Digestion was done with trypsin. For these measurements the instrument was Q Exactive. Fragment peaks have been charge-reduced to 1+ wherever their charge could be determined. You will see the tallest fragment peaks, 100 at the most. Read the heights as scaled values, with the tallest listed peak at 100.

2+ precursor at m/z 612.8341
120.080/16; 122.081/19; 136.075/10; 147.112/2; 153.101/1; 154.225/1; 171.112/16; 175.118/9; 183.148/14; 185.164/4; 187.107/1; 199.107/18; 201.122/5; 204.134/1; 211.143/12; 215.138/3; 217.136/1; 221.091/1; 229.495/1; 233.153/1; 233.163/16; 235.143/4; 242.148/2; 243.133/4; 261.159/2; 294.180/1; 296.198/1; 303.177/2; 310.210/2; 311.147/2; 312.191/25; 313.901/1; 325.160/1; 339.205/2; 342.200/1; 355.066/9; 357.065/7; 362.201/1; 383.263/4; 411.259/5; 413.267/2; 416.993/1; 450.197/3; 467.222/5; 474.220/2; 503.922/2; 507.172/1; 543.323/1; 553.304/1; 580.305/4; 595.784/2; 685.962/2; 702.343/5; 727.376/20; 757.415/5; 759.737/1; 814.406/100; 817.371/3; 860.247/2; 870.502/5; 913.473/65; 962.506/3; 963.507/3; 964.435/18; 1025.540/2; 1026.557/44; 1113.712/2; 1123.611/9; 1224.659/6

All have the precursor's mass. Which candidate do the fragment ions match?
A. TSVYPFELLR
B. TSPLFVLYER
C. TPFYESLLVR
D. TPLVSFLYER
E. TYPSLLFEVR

Best fit: D
Number of matched b and y ions: 3 for A, 4 for B, 4 for C, 11 for D and 2 for E.

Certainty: confident, 99%
Assigned peaks:
120.080	F immonium
136.075	Y immonium
171.112	a2
175.118	y1
183.148	int(PL-CO)
187.107	int(VS)
199.107	b2
211.143	int(PL)
233.163	int(FL-CO)
261.159	int(FL)
294.180	b3-H2O
310.210	int(PLV)
312.191	b3
383.263	a4
411.259	b4
450.197	y3-NH3
467.222	y3
553.304	y9-H2O 2+
580.305	y4
727.376	y5
814.406	y6
913.473	y7
1026.557	y8
1123.611	y9
1224.659	precursor